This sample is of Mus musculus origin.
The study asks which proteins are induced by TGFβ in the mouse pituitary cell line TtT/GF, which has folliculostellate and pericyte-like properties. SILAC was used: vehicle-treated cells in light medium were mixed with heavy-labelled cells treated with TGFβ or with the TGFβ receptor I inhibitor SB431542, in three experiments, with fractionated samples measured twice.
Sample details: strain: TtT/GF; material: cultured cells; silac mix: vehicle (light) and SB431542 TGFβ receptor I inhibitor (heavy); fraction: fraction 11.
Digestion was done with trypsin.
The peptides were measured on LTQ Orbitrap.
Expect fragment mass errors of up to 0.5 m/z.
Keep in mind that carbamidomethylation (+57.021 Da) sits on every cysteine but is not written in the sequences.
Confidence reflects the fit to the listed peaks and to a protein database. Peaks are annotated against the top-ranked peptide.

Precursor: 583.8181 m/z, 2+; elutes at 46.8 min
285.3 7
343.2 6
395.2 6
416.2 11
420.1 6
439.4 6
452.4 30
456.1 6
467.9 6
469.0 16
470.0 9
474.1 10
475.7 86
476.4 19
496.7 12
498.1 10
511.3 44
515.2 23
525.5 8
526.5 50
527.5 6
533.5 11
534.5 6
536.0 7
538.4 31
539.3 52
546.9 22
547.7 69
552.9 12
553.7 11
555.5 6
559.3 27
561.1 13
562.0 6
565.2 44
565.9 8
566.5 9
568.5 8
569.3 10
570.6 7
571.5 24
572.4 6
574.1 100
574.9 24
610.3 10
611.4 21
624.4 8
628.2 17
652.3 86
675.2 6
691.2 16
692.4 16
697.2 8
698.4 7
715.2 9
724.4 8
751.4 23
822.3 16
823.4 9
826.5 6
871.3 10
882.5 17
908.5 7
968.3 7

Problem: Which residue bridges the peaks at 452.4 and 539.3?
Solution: Taking the difference yields 86.9, in agreement with serine (S), residue mass 87.0.

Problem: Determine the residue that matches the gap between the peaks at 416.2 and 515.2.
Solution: The interval measures 99.0 and matches valine (V), residue mass 99.1.

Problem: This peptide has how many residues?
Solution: 11 residues long.

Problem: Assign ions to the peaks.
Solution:
285.3  b3
395.2  y3
416.2  b4
452.4  y4
498.1  b5-NH3
515.2  b5
539.3  y5
610.3  b6-H2O
611.4  b6-NH3
628.2  b6
652.3  y6
697.2  b7-H2O
715.2  b7
751.4  y7
871.3  b9
882.5  y8
968.3  b10-H2O

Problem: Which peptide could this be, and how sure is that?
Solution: VGQMVISGVDR[Label:13C(6)] 0.99

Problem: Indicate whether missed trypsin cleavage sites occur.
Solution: Zero missed sites.

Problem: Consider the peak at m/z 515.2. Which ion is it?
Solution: The signal at m/z 515.2 corresponds to b5, namely the first 5 residues (VGQMV), charge 1+.